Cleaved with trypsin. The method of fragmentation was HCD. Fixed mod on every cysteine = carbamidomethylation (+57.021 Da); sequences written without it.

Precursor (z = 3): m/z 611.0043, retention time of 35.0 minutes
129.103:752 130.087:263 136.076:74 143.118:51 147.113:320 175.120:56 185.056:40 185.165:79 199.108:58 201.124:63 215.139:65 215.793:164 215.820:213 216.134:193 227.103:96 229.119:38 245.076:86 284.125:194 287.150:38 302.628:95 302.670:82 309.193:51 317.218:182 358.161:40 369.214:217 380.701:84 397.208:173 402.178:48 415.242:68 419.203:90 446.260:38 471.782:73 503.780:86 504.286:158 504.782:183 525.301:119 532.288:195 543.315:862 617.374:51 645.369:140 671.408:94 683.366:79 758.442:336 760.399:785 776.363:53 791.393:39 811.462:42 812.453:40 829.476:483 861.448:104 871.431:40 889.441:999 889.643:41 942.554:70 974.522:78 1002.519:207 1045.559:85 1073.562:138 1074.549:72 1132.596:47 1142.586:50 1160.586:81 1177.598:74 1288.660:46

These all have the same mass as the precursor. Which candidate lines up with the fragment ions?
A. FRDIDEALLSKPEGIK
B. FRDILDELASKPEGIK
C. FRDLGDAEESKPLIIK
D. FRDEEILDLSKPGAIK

The answer is B, FRDILDELASKPEGIK. The b and y ion matches total 11 for A, 19 for B, 3 for C and 2 for D.

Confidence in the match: 0.99
Annotated peaks: 129.10 y1-H2O, 130.09 y1-NH3, 147.11 y1, 199.11 internal-PE-CO, 201.12 internal-DI-CO, 216.13 internal-SK, 227.10 internal-PE, 229.12 internal-DI, 245.08 internal-DE, 284.13 internal-PEG, 287.15 b2-NH3, 317.22 y3, 358.16 internal-LDE, 380.70 b6²⁺, 397.21 internal-PEGI, 402.18 b3-NH3, 415.24 y8²⁺, 419.20 b3, 446.26 y4, 471.78 y9²⁺, 525.30 y5-H2O, 532.29 b4, 543.32 y5, 617.37 a5, 645.37 b5, 671.41 y6, 758.44 y7, 760.40 b6, 811.46 y8-H2O, 812.45 y8-NH3, 829.48 y8, 861.45 a7, 871.43 b7-H2O, 889.44 b7, 942.55 y9, 1002.52 b8, 1073.56 b9, 1132.60 a10, 1142.59 b10-H2O, 1160.59 b10